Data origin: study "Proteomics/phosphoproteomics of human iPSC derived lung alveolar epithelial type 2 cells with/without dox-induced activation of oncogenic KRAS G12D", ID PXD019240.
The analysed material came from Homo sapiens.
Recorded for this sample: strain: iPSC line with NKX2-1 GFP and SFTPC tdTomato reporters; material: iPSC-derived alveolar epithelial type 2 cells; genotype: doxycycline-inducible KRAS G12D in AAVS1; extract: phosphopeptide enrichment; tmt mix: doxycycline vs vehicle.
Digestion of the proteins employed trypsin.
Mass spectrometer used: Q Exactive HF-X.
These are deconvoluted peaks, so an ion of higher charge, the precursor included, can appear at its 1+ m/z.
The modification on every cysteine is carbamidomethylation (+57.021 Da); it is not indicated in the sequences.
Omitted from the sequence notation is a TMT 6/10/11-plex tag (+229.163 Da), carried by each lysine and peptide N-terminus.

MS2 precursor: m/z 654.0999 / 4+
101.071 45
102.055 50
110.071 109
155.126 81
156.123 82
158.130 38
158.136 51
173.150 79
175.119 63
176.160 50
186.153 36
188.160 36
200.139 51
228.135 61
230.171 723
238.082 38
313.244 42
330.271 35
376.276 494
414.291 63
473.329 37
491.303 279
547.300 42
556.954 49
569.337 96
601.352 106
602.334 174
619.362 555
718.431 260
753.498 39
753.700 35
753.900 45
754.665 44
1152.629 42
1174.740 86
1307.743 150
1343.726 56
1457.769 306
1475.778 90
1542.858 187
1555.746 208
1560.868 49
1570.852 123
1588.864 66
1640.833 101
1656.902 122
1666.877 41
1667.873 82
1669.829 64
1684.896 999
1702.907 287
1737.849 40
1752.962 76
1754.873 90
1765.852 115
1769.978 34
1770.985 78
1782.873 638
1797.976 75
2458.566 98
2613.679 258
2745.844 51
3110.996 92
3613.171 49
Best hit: RNS(+79.97)AKGCENLNIVQDK - 99%
Chemical formula: C98[13C]12H189N29[15N]3O36PS
Precursor error: -0.4 ppm
Explained intensity: 64%
Organism: Homo sapiens
Observed mass: 2612.370 Da
Order not shown by the fragments: R1-G6, C7-N9
Peak assignments:
101.071 45 Q immonium
102.055 50 E immonium
110.071 109 unknown
155.126 81 unknown
156.123 82 unknown
158.130 38 unknown
158.136 51 unknown
173.150 79 unknown
175.119 63 unknown
176.160 50 unknown
186.153 36 unknown
188.160 36 unknown
200.139 51 NL-CO internal
228.135 61 NL internal
230.171 723 whole tag
238.082 38 unknown
313.244 42 unknown
330.271 35 unknown
376.276 494 y1
414.291 63 unknown
473.329 37 unknown
491.303 279 y2
547.300 42 unknown
556.954 49 b10+++
569.337 96 b3-H3PO4
601.352 106 y3-H2O
602.334 174 y3-NH3
619.362 555 y3
718.431 260 y4
753.498 39 unknown
753.700 35 unknown
753.900 45 unknown
754.665 44 unknown
1152.629 42 b6
1174.740 86 unknown
1307.743 150 unknown
1343.726 56 b8-H3PO4
1457.769 306 b9-H3PO4
1475.778 90 unknown
1542.858 187 unknown
1555.746 208 b9
1560.868 49 unknown
1570.852 123 b10-H3PO4
1588.864 66 unknown
1640.833 101 unknown
1656.902 122 unknown
1666.877 41 unknown
1667.873 82 unknown
1669.829 64 unknown
1684.896 999 b11-H3PO4
1702.907 287 unknown
1737.849 40 unknown
1752.962 76 unknown
1754.873 90 a11
1765.852 115 b11-NH3
1769.978 34 unknown
1770.985 78 unknown
1782.873 638 b11
1797.976 75 b12-H3PO4
2458.566 98 unknown
2613.679 258 unknown
2745.844 51 unknown
3110.996 92 unknown
3613.171 49 unknown